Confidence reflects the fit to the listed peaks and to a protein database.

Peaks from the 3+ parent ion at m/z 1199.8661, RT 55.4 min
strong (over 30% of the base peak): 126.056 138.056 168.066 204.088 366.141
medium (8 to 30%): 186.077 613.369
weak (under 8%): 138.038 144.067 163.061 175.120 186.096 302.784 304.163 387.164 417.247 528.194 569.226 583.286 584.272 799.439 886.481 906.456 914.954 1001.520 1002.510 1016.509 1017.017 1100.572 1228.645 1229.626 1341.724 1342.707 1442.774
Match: unknown
Precursor neutral mass: 3596.576 Da

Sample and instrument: The study covers Mus musculus and Rattus norvegicus. Peptides were generated by digestion with trypsin. For these spectra the fragmentation method was HCD.